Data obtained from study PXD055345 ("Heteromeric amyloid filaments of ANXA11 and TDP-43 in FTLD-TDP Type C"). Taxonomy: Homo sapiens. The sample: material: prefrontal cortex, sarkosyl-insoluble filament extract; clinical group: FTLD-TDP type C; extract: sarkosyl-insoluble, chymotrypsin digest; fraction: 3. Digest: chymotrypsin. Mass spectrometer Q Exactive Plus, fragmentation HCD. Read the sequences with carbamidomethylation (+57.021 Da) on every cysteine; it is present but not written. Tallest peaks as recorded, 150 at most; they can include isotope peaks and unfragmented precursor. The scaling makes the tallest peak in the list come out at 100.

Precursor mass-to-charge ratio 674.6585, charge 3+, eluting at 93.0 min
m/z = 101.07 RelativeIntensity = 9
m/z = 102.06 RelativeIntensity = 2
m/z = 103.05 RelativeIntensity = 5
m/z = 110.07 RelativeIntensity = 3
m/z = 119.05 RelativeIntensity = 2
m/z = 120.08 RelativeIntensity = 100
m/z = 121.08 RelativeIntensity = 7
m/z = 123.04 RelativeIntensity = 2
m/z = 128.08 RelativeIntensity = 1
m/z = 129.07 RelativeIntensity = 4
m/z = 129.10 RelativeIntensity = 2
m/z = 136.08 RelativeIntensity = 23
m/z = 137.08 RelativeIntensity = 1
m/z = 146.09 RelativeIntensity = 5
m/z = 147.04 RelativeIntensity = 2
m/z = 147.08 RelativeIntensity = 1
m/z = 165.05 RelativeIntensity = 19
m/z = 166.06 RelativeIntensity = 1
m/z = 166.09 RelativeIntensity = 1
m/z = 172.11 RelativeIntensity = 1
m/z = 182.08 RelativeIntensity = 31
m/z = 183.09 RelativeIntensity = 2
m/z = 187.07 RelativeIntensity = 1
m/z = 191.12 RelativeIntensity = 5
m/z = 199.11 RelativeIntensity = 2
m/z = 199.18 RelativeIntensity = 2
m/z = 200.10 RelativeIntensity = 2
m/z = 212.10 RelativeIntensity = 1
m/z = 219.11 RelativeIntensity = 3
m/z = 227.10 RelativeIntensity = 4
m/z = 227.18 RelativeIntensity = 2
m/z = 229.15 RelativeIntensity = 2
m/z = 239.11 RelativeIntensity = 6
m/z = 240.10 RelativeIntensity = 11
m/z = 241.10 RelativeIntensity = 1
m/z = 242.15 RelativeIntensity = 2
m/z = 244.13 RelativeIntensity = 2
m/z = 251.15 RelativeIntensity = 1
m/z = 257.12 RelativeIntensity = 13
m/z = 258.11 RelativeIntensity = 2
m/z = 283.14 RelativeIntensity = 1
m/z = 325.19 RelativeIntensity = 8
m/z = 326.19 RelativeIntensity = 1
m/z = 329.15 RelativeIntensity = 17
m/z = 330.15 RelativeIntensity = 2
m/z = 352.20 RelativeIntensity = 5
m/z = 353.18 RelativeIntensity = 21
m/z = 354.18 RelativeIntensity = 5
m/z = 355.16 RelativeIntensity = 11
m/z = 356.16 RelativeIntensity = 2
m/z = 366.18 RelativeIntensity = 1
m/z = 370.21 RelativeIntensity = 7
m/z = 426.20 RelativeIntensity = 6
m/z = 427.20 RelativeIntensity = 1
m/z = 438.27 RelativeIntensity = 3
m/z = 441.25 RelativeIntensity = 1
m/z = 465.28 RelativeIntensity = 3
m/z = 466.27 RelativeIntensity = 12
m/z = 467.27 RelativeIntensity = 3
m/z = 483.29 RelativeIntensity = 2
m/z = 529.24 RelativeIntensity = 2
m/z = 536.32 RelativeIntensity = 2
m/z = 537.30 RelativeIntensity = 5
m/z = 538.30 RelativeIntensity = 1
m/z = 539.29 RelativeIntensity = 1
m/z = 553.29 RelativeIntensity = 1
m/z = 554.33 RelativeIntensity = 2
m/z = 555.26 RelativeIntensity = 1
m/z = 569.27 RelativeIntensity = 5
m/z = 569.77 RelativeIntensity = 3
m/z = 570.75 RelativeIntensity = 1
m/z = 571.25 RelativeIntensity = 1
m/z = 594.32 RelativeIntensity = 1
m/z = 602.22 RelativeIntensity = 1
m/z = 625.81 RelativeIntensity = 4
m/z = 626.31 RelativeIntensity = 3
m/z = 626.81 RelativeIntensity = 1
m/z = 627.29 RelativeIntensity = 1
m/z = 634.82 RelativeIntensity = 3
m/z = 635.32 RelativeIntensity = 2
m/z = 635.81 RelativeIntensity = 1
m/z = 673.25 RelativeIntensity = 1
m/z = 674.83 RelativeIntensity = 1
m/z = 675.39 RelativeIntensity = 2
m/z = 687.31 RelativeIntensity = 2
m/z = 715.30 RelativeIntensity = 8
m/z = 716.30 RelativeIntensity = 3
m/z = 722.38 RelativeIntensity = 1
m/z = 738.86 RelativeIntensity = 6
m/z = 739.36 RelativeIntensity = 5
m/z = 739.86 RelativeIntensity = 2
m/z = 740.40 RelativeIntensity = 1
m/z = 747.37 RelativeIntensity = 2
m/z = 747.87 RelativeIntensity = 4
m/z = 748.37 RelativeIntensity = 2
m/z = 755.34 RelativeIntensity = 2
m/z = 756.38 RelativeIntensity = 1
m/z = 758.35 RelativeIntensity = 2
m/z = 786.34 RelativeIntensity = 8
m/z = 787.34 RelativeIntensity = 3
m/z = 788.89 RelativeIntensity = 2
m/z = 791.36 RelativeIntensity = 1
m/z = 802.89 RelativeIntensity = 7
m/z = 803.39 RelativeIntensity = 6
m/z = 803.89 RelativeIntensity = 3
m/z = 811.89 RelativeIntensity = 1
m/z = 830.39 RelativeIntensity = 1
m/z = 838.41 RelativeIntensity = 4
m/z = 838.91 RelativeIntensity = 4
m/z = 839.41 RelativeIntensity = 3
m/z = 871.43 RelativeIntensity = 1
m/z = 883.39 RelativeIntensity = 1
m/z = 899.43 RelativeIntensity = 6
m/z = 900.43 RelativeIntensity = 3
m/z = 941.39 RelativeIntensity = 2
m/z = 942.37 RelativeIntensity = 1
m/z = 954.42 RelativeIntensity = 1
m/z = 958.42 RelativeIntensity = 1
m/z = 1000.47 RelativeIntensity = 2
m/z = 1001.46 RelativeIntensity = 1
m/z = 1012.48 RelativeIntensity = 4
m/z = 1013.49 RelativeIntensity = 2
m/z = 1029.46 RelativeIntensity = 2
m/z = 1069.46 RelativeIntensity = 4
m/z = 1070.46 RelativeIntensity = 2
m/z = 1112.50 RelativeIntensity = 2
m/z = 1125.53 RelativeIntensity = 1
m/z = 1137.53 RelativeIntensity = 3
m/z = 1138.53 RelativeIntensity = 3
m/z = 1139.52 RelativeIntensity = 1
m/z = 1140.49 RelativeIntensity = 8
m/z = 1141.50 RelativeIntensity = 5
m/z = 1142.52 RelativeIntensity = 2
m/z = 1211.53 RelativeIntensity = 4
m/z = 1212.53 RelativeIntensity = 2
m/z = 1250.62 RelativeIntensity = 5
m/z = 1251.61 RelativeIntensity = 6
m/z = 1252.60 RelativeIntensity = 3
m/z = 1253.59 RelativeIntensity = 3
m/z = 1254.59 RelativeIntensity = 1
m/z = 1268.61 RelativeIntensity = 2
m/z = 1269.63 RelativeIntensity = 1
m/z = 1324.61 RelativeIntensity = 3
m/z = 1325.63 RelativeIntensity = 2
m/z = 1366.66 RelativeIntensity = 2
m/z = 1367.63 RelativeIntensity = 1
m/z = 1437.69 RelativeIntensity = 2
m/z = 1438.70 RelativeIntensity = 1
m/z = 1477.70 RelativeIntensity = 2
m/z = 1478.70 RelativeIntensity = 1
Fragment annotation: a1 (101.07); imm E (102.06); imm H (110.07); imm F (120.08); imm F isotope (121.08); internal-AG (129.07); imm Y (136.08); imm Y isotope (137.08); internal-QA-28 (172.11); y1 (182.08); y1 isotope (183.09); internal-GE (187.07); internal-AF-28 (191.12); internal-PE-28 (199.11); internal-IL-28 (199.18); internal-QA (200.10); internal-AF (219.11); internal-PE (227.10); internal-IL (227.18); b2-18 (239.11); b2-17 (240.10); b2-17 isotope (241.10); internal-QI (242.15); internal-HL (251.15); b2 (257.12); y2 (329.15); y2 isotope (330.15); b3-18 (352.20); b3-17 (353.18); b3-17 isotope (354.18); internal-PEQ (355.16); internal-PEQ isotope (356.16); internal-DHL (366.18); b3 (370.21); internal-PEQA (426.20); internal-PEQA isotope (427.20); b4-18 (465.28); b4-17 (466.27); b4-17 isotope (467.27); b4 (483.29); internal-YDHL (529.24); b5-18 (536.32); b5-17 (537.30); b5-17 isotope (538.30); b5 (554.33); b10-18^2 (569.27); b10-18^2 isotope (569.77); b6-17 (594.32); b11-18^2 (625.81); b11-18^2 isotope (626.31); b11^2 (634.82); b11^2 isotope (635.32); b7-18 (722.38); b13-18^2 (738.86); b13-18^2 isotope (739.36); b13-18^2 2nd isotope (739.86); b7 (740.40); b13^2 (747.87); b13^2 isotope (748.37); b14-18^2 (802.89); b14-18^2 isotope (803.39); b14-18^2 2nd isotope (803.89); b14^2 (811.89); b15-18^2 (838.41); b15-18^2 isotope (838.91); b15-18^2 2nd isotope (839.41); b9-18 (1000.47); b9-17 (1001.46); b10-18 (1137.53); b10-17 (1138.53); b10-17 isotope (1139.52); b11-18 (1250.62); b11-17 (1251.61); b13-17 (1477.70); b13-17 isotope (1478.70)
Best candidate: QQILAGEYDHLPEQAFY
Match probability: 99%
PTMs: none | Formula: C93H132N22O29 | Matched intensity: 70% | Cleavages seen: 10 of 16 | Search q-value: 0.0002 | Taxon: Homo sapiens